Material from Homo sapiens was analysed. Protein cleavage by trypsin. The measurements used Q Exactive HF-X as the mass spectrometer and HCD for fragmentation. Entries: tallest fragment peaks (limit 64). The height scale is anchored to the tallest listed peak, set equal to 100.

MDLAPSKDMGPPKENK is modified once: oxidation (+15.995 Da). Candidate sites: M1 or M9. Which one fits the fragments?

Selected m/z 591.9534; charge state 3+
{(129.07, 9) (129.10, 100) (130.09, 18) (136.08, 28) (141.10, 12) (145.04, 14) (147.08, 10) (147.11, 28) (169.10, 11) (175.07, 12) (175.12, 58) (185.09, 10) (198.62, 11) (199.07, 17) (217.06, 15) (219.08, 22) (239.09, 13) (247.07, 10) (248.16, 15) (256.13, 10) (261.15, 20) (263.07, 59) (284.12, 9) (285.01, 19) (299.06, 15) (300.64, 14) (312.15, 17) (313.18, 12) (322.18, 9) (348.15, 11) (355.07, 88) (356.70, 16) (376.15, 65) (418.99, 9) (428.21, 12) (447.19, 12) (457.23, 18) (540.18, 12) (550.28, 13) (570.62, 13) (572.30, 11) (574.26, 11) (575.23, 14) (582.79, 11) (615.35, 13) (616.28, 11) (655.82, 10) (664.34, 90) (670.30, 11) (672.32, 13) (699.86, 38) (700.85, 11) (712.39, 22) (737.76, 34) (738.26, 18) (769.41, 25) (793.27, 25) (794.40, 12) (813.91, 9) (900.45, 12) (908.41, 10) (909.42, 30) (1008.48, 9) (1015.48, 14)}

Fits M1, not M9: b2 at 263.07, b3 at 376.15 and y12++ at 664.34. The site of modification is M1; the peptide is M(+15.99)DLAPSKDMGPPKENK.

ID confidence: 0.99
Ions assigned: y1-H2O at 129.10 | y12++ at 664.34 | b3 at 376.15 | b2 at 263.07 | y13++ at 699.86 | y1 at 147.11 | y7 at 769.41 | y6 at 712.39 | y2 at 261.15 | y1-NH3 at 130.09 | b3-CH4SO at 312.15 | b2-CH4SO at 199.07 | y6++ at 356.70 | y9 at 1015.48 | y5 at 615.35 | parent-CH4SO+++ at 570.62 | internal PSKD at 428.21 | y8 at 900.45 | internal PSK at 313.18 | b4 at 447.19 | a3 at 348.15 | y10++ at 572.30 | internal APS at 256.13 | y12-NH3++ at 655.82 | y15++ at 813.91